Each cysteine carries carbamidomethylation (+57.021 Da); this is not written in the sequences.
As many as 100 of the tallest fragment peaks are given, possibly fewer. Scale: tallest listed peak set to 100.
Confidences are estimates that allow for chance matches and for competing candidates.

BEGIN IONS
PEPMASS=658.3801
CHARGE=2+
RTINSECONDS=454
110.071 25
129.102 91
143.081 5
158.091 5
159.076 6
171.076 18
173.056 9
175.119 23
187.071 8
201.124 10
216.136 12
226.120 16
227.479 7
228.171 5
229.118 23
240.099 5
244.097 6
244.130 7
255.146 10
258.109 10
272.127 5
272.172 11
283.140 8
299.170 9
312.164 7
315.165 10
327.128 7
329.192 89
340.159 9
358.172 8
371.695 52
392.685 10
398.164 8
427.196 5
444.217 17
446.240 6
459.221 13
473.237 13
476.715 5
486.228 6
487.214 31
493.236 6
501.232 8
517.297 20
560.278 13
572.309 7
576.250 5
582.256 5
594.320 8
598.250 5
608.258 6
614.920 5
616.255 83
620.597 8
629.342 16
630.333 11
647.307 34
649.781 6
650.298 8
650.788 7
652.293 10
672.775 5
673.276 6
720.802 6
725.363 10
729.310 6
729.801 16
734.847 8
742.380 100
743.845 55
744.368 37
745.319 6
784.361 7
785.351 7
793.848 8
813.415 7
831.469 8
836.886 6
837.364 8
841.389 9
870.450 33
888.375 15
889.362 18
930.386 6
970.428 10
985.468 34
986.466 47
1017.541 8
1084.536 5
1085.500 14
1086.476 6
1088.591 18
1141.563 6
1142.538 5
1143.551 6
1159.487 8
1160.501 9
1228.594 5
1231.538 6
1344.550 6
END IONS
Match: KVASVDAKPTATK
Probability correct: 0.60
Close rivals: KVFSPIRSEPR (prob. 0.05)
More than one sequence is compatible with the scan.
Assigned peaks, taking the likeliest candidate: [(517.297, "y5"), (831.469, "y8"), (1017.541, "y10"), (1088.591, "y11"), (228.171, "b2"), (129.102, "y1-H2O")]

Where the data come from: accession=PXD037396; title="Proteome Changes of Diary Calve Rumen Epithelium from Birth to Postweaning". Sample organism: Bos taurus. Sample conditions: strain: Holstein; material: rumen epithelium. The sample was digested using trypsin. Run on Q Exactive HF, fragmented with HCD.